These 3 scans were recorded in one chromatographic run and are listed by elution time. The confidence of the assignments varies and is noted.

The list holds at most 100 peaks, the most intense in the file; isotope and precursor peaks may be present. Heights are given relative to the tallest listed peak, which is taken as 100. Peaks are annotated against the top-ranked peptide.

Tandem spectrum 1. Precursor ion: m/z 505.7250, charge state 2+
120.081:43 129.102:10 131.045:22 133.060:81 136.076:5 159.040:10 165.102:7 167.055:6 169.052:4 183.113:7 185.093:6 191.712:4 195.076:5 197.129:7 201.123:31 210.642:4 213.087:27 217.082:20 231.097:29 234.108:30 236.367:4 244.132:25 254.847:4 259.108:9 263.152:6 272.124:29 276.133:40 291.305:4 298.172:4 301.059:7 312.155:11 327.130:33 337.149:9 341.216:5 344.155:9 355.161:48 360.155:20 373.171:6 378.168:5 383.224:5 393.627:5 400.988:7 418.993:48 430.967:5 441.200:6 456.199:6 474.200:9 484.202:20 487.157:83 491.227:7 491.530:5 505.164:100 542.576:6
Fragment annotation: no assignments
First choice: unidentified

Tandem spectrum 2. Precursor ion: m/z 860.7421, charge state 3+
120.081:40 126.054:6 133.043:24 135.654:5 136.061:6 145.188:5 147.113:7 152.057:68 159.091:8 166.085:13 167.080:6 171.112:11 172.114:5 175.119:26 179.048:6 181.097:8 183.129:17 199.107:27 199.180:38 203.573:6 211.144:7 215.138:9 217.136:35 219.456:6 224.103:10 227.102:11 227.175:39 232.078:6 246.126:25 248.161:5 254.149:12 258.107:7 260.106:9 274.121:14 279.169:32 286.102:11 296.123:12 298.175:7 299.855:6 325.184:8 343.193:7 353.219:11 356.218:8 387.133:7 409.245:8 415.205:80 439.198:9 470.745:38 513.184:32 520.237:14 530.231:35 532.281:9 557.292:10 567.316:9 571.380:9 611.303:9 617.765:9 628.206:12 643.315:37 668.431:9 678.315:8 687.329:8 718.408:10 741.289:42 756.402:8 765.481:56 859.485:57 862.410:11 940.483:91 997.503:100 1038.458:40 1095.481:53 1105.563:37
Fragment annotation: no assignments
First choice: none found

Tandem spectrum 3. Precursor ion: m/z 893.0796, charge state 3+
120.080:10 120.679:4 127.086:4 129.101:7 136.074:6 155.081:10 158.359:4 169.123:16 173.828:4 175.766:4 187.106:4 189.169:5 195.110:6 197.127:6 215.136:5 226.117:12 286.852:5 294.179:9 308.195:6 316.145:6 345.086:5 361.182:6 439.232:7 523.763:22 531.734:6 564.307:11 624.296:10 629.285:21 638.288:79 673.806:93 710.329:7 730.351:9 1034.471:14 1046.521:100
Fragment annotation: no assignments
First choice: unidentified

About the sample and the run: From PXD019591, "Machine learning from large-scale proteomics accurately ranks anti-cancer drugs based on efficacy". Sample: Homo sapiens. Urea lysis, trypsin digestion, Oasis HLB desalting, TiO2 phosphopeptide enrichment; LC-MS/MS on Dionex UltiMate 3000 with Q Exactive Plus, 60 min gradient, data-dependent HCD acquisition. Recorded for this sample: material: cancer cell line. For digestion, trypsin was used. What were the spectra measured on? Q Exactive Plus.